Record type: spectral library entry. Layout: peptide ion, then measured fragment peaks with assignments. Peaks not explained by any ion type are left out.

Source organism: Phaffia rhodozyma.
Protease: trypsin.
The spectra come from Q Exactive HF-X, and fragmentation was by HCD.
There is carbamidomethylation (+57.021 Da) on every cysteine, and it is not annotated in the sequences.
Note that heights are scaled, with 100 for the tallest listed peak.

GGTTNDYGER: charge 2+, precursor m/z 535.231
moz = 115.050, I = 35, id = b2; moz = 136.076, I = 9, id = Imm-Y; moz = 175.119, I = 70, id = y1; moz = 198.087, I = 14, id = b3-H2O; moz = 216.098, I = 31, id = b3; moz = 299.135, I = 27, id = b4-H2O; moz = 304.162, I = 10, id = y2; moz = 317.145, I = 9, id = b4
moz = 361.183, I = 55, id = y3; moz = 469.206, I = 15, id = y8-H2O++; moz = 524.246, I = 79, id = y4; moz = 526.231, I = 10, id = precursor-H2O++; moz = 639.273, I = 51, id = y5; moz = 736.291, I = 13, id = y6-NH3; moz = 753.315, I = 100, id = y6; moz = 854.362, I = 46, id = y7
ID confidence: 99%

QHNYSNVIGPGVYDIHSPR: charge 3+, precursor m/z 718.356
moz = 110.072, I = 63, id = Imm-H; moz = 127.087, I = 13, id = internal-GP-CO; moz = 136.076, I = 22, id = Imm-Y; moz = 155.082, I = 37, id = internal-GP; moz = 175.119, I = 19, id = y1; moz = 212.103, I = 28, id = internal-GPG; moz = 248.114, I = 14, id = b2-H2O; moz = 249.098, I = 30, id = b2-NH3
moz = 254.149, I = 9, id = internal-PGV; moz = 266.124, I = 19, id = b2; moz = 272.172, I = 26, id = y2; moz = 278.113, I = 11, id = internal-NY; moz = 301.149, I = 11, id = internal-SNV; moz = 311.172, I = 13, id = internal-GPGV; moz = 359.203, I = 34, id = y3; moz = 363.140, I = 20, id = b3-NH3
moz = 363.651, I = 18, id = b6-H2O++; moz = 444.221, I = 23, id = y7++; moz = 493.756, I = 9, id = y8++; moz = 496.263, I = 37, id = y4; moz = 526.202, I = 18, id = b4-NH3; moz = 570.793, I = 66, id = y10++; moz = 599.303, I = 52, id = y11++; moz = 609.347, I = 53, id = y5
moz = 724.375, I = 40, id = y6; moz = 726.293, I = 22, id = b6-H2O; moz = 727.280, I = 33, id = b6-NH3; moz = 744.304, I = 40, id = b6; moz = 815.383, I = 9, id = a7; moz = 825.366, I = 41, id = b7-H2O; moz = 826.348, I = 56, id = b7-NH3; moz = 843.373, I = 36, id = b7
moz = 887.437, I = 86, id = y7; moz = 938.444, I = 14, id = b8-H2O; moz = 939.434, I = 12, id = b8-NH3; moz = 956.455, I = 15, id = b8; moz = 986.505, I = 13, id = y8; moz = 995.461, I = 14, id = b9-H2O; moz = 1013.478, I = 11, id = b9; moz = 1043.526, I = 26, id = y9
moz = 1140.577, I = 43, id = y10; moz = 1197.600, I = 100, id = y11; moz = 1310.688, I = 13, id = y12
ID confidence: 99%